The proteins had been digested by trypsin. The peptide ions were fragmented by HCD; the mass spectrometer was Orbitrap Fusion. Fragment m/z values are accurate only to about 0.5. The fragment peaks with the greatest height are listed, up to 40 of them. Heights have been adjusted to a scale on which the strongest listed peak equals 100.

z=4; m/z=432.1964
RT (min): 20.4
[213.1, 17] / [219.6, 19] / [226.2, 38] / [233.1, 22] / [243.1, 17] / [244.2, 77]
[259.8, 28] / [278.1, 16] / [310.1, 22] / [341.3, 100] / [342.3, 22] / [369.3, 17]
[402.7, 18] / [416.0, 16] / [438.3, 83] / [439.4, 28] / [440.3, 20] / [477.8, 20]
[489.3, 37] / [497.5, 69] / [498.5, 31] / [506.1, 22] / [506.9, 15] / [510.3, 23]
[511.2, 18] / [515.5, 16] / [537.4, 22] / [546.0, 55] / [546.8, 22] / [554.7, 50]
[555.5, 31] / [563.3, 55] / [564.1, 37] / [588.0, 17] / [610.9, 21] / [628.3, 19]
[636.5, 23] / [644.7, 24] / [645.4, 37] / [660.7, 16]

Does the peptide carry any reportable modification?
No, nothing to report.

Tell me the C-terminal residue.
The residue is lysine (K).

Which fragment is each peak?
244.2 = y(2) +PK, 341.3 = y(3) +P, 438.3 = y(4) +P, 402.7 = y(7)^2 +HDN, 660.7 = y(11)^2, 278.1 = b(2) +YN, 588.0 = b(9)^2, 644.7 = b(10)^2 +N, 226.2 = y(2)-18, 439.4 = y(4)+i

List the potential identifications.
YNQTHYDHDNPPPK
Est. probability: 99%
Other possibilities: none found